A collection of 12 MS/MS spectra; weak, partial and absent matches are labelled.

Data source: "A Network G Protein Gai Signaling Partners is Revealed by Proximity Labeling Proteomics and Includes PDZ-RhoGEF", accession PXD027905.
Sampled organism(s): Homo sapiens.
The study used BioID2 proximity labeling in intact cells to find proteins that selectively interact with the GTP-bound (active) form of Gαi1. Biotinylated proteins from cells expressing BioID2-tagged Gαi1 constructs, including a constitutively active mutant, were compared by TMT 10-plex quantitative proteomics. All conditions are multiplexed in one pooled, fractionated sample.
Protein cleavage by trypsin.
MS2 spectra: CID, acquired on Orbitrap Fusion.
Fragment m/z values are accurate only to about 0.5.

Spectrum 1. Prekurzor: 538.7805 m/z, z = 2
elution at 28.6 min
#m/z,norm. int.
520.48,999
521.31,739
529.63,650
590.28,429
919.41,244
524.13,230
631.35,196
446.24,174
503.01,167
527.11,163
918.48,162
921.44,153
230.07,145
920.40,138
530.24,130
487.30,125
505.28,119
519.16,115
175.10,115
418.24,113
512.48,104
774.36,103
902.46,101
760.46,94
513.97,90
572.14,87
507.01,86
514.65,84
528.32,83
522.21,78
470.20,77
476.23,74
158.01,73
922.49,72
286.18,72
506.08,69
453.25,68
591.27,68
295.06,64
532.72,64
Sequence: [TMT6plex]-SEGSPSQR (good, 95%)
Ions assigned: {"precursor-H2O²⁺": 529.63, "b4": 590.28, "y6": 631.35, "b2": 446.24, "y4": 487.30, "y1": 175.10, "a2": 418.24, "b6": 774.36, "b7": 902.46, "y7": 760.46, "y4-NH3": 470.20, "y1-NH3": 158.01, "y2-NH3": 286.18, "b4 isotope": 591.27}

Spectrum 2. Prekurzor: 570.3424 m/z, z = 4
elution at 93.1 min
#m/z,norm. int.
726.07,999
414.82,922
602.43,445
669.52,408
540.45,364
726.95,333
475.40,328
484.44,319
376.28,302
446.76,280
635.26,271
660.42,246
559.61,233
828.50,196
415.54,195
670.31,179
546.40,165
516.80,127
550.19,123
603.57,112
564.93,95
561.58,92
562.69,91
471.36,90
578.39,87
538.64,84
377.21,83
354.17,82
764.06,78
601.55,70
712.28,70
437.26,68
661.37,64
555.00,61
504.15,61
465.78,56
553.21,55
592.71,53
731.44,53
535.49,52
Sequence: none found

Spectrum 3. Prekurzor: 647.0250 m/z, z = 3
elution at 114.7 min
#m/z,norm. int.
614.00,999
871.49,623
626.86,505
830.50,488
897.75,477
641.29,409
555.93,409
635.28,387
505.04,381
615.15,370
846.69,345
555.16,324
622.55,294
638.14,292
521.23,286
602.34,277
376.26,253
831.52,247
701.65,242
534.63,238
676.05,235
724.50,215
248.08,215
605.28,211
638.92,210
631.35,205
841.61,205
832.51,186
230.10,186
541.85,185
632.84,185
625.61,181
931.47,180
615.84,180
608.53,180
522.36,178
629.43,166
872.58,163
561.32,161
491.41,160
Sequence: unassigned

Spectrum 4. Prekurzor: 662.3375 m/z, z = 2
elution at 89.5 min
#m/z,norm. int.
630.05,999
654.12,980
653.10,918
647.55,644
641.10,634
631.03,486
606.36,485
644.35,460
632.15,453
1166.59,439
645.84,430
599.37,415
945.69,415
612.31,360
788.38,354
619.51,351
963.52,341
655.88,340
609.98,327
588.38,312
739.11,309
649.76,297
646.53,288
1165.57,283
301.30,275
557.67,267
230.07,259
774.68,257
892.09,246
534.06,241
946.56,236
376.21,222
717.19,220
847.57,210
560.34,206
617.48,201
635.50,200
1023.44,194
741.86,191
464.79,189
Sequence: [TMT6plex]-ASSC[Carbamidomethyl]GLSAWR (tentative, 60%); alternatively another sequence or form (tentative, 40%)
Ions assigned: {"precursor-H2O²⁺": 653.10, "b8": 963.52, "b1": 301.30, "b4-H2O": 617.48, "b4": 635.50, "y9": 1023.44}

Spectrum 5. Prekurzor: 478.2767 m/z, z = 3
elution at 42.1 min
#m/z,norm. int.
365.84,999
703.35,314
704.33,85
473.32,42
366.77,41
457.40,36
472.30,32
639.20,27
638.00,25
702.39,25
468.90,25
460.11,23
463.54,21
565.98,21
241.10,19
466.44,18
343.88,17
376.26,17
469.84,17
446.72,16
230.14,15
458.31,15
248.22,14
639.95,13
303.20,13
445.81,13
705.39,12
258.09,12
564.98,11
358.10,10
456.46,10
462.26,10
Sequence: [TMT6plex]-SSPSDTRPK[TMT6plex] (tentative, 55%); alternatively another sequence or form (tentative, 45%)
Ions assigned: {"y4²⁺": 365.84, "b5": 703.35, "b5 isotope": 704.33}

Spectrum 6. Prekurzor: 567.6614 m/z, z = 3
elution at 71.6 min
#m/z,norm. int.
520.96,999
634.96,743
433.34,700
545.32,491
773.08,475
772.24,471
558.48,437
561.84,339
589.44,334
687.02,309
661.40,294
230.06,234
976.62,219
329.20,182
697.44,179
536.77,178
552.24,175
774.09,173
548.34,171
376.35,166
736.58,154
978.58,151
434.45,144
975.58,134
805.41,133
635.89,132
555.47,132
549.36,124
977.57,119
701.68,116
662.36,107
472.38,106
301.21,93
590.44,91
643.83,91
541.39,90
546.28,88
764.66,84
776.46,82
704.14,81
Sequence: [TMT6plex]-VSAARPNDLDGK[TMT6plex] (firm, 99%)
Ions assigned: {"b8²⁺": 520.96, "b10²⁺": 634.96, "y2": 433.34, "b4": 558.48, "precursor-H2O³⁺": 561.84, "y11²⁺": 687.02, "y4": 661.40, "b1": 329.20, "b5-NH3": 697.44, "y3": 548.34, "y1": 376.35, "y2 isotope": 434.45, "y4 isotope": 662.36, "a1": 301.21, "y10²⁺": 643.83, "y5": 776.46}

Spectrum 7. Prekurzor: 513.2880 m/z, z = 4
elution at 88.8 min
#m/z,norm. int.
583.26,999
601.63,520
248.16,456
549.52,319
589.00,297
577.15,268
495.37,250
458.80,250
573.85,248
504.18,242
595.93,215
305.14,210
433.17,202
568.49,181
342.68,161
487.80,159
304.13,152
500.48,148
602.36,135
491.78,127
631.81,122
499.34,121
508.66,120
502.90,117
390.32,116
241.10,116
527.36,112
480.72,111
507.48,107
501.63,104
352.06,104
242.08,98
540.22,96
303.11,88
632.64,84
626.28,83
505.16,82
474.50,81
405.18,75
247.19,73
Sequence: unknown

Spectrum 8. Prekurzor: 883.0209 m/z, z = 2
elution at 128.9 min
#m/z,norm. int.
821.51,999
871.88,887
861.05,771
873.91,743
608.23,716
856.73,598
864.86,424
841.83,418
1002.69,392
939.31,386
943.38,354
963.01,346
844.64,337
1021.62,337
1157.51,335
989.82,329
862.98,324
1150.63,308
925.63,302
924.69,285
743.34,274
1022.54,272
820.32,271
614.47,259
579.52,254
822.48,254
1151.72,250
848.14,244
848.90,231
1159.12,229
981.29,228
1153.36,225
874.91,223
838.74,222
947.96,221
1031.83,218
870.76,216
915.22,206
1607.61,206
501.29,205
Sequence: none found

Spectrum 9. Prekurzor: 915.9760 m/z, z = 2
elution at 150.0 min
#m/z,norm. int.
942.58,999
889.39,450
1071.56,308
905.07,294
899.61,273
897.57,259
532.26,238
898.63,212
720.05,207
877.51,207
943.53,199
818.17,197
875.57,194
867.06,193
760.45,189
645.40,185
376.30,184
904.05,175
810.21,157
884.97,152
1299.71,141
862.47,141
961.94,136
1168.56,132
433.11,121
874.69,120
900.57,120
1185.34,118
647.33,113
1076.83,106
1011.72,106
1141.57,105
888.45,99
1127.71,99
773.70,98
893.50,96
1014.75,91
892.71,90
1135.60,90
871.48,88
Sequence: not identified

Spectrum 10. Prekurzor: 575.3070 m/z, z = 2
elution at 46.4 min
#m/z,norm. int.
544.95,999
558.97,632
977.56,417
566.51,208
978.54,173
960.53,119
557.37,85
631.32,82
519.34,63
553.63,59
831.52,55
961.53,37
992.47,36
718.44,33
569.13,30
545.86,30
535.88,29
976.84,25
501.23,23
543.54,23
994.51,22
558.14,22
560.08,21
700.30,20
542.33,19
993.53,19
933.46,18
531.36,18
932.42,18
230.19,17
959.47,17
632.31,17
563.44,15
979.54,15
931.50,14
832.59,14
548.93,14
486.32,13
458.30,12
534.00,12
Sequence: unassigned

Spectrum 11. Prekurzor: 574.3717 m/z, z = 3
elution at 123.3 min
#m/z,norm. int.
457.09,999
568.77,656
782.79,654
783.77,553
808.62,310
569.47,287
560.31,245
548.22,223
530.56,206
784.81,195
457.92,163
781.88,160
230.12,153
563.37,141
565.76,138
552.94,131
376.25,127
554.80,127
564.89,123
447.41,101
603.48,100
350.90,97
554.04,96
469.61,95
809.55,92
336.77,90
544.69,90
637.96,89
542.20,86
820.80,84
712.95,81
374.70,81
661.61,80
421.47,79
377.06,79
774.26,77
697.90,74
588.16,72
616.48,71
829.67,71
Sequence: not identified

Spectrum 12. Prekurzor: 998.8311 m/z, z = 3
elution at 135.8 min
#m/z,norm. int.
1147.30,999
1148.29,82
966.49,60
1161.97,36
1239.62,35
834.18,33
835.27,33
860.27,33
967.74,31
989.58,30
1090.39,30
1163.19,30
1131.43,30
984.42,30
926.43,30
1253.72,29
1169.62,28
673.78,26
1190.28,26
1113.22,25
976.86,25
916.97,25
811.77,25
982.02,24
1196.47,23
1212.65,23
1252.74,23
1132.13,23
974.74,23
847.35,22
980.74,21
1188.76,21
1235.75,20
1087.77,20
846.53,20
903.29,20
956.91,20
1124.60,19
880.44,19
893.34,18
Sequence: unknown